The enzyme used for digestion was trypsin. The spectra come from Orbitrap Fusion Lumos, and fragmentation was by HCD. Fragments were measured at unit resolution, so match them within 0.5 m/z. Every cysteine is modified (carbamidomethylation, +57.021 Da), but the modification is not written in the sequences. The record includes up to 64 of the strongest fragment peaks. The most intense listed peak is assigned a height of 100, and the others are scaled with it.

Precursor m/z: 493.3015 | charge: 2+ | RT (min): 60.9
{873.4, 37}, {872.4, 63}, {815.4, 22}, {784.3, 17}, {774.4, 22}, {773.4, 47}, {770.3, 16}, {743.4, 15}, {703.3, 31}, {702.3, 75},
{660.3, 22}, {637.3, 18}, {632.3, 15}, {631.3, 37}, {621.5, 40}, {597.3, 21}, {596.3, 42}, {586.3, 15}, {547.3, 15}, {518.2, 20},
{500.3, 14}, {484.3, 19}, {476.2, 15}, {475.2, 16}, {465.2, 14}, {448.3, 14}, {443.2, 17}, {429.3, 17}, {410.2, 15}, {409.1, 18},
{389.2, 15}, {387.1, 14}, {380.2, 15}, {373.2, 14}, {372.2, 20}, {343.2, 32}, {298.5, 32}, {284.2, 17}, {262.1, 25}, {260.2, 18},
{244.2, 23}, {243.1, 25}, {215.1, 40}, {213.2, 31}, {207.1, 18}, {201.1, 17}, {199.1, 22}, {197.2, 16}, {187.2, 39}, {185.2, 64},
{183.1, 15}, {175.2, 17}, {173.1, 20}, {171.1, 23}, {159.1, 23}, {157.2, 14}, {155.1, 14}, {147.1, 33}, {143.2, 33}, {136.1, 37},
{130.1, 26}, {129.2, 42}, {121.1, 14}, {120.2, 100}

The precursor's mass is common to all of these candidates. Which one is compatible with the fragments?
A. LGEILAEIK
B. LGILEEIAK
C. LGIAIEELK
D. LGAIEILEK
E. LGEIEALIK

Final answer: C, LGIAIEELK.

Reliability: 99%
What each peak is: y1 147.1; y2 260.2; y3 389.2; y4 518.2; y5 631.3; y6 702.3; y7 815.4; y8 872.4; b2 171.1; b3 284.2; y2-17 243.1; y3-17 372.2; y4-18 500.3; a2 143.2; p-18(2+) 484.3; y5 13C 632.3; y6 13C 703.3; y8 13C 873.4